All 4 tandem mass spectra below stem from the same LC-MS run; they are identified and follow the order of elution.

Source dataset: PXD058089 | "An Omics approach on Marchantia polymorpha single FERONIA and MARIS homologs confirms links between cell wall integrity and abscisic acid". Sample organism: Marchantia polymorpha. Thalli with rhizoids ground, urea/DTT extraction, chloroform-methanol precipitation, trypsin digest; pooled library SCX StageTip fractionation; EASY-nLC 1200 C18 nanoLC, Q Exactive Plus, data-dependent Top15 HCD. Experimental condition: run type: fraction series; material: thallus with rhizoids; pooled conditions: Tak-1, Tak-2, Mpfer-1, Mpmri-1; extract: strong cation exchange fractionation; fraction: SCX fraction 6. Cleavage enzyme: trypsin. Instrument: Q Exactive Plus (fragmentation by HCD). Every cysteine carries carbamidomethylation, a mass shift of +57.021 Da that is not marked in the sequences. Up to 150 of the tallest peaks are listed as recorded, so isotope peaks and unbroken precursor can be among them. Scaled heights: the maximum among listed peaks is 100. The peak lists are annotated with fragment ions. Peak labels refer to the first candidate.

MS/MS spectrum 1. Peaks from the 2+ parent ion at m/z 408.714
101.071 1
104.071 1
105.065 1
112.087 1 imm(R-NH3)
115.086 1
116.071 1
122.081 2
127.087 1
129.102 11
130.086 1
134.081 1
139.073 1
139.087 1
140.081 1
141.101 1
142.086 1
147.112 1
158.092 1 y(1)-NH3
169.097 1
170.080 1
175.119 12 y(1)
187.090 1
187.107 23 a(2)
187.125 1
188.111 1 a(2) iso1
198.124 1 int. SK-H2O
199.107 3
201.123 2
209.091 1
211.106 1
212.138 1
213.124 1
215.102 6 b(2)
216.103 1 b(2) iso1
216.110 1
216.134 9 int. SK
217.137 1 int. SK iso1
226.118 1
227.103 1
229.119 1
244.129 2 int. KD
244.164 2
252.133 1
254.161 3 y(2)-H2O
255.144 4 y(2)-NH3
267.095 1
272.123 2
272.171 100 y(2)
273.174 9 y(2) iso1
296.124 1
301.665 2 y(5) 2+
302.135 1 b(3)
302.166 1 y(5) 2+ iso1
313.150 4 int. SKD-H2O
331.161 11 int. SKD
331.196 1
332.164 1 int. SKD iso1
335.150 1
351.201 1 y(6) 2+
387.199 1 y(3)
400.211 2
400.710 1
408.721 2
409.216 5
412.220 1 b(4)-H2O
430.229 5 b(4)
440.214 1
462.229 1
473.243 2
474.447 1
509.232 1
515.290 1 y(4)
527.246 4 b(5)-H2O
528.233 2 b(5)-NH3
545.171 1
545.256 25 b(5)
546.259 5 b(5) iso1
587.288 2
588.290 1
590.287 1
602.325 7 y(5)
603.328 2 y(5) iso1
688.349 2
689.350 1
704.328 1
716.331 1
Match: DVSKDPR (confidence 0.99)
Bond coverage: 6 of 6; Protein's organism: Marchantia polymorpha; Neutral mass: 815.413 Da; Residues the ladder does not order: none

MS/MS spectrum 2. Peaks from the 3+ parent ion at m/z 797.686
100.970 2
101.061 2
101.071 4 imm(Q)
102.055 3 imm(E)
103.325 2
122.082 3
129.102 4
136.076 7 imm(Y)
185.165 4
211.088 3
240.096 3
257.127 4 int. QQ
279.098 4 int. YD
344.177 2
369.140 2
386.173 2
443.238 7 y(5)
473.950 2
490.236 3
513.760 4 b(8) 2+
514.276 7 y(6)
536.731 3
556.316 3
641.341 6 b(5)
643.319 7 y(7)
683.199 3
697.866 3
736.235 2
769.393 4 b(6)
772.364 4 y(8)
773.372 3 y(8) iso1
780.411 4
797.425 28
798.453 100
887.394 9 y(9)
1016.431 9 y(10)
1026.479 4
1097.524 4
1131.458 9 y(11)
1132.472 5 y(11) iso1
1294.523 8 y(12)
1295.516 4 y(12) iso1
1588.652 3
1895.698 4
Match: KQQQQQQEAYDEDEEAGGGPR (confidence 0.99)
Bond coverage: 11 of 20; Protein's organism: Marchantia polymorpha; Neutral mass: 2390.036 Da; Residues the ladder does not order: K1-Q5, Q7-E8, G17-R21

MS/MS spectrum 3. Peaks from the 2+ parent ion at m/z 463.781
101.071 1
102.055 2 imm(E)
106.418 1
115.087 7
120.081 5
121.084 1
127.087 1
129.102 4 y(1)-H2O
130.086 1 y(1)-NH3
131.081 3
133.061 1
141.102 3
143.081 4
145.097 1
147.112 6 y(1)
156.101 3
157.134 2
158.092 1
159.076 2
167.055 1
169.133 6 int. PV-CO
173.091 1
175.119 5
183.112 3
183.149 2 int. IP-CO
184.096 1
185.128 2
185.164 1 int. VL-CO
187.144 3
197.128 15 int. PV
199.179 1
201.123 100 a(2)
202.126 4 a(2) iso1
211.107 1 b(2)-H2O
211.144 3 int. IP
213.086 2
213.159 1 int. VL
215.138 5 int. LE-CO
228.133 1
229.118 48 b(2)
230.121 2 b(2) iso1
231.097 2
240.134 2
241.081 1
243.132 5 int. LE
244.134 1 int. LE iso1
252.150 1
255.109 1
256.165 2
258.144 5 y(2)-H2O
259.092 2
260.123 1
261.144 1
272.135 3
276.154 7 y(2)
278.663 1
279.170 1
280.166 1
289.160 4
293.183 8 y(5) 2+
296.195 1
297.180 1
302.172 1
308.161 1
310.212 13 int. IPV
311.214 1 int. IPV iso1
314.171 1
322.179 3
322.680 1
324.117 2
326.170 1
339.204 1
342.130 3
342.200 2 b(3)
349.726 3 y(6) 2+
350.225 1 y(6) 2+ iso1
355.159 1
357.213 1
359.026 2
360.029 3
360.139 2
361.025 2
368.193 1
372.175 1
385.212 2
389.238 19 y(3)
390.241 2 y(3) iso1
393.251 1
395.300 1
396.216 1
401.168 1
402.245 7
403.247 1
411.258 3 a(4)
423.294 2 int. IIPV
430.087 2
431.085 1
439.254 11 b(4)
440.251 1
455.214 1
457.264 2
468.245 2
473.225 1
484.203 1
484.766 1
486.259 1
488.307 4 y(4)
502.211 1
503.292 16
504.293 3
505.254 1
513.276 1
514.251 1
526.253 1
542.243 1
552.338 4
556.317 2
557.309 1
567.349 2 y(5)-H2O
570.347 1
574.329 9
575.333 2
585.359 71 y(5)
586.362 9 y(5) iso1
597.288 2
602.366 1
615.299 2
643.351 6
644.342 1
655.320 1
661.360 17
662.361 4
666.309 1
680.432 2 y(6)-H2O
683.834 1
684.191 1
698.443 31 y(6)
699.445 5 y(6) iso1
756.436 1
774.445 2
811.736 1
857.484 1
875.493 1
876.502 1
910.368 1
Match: DIIPVLEK (confidence 0.99)
Bond coverage: 6 of 7; Protein's organism: Marchantia polymorpha; Neutral mass: 925.547 Da; Residues the ladder does not order: D1-I2
Likely interfering peptide: AAIEETLSATLNR, 3+, precursor 463.58. Ions: b(2) 143.081, y(1) 175.119, b(3) 256.165, y(2) 289.160, y(3) 402.245, y(4) 503.292, b(5) 514.251, y(5) 574.329, b(6) 615.299, y(6) 661.360, y(7) 774.445, y(8) 875.493

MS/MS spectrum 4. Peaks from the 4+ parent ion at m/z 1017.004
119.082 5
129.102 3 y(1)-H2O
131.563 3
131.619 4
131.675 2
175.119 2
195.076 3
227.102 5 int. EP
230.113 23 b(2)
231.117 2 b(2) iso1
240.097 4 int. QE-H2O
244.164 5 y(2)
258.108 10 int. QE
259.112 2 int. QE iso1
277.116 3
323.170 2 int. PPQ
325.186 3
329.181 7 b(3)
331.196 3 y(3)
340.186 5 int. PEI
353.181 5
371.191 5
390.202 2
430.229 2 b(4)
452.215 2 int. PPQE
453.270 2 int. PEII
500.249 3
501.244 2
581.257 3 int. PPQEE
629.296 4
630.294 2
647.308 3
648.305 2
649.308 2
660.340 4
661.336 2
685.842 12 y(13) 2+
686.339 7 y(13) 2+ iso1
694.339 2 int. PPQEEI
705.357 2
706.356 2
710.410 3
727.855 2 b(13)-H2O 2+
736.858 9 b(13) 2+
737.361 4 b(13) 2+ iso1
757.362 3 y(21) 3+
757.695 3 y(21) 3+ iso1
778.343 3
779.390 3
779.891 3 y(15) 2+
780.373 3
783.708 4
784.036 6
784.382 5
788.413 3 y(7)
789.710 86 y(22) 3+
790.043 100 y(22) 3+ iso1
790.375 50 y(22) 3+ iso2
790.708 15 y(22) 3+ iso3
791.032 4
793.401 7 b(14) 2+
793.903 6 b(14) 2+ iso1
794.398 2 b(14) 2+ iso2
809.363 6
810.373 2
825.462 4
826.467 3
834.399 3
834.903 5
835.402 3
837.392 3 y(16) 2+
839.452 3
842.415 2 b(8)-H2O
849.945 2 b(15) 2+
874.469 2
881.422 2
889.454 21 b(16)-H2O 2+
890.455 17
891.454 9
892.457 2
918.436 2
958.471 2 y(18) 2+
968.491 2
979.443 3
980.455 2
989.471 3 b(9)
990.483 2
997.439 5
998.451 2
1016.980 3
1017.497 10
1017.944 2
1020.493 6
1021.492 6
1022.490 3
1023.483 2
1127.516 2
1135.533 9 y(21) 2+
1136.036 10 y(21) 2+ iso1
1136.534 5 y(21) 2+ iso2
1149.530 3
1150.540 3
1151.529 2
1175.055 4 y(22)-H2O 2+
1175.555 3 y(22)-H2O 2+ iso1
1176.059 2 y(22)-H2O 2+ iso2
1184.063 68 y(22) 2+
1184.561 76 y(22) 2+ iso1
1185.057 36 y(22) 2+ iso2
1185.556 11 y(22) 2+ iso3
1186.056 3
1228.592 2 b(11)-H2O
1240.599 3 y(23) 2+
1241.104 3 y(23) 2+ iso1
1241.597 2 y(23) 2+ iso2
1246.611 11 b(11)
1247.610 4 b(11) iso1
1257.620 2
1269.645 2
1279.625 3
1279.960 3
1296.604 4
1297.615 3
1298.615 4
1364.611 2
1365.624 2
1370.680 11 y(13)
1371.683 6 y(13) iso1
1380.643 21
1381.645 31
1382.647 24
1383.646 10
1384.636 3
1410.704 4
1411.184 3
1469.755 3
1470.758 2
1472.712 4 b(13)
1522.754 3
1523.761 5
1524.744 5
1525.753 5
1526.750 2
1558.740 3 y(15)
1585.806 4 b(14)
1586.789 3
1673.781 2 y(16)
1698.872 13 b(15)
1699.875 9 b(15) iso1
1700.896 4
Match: TQVTSTLEEKEPEIIPPQEEIDSTPGGEEIKEEASPK (confidence 0.90)
Bond coverage: 16 of 36; Protein's organism: Marchantia polymorpha; Neutral mass: 4063.987 Da; Residues the ladder does not order: T1-Q2, S5-E9, K10-E11, P12-E13, P17-E19, E20-I21, S23-T24, P25-I30, K31-A34, P36-K37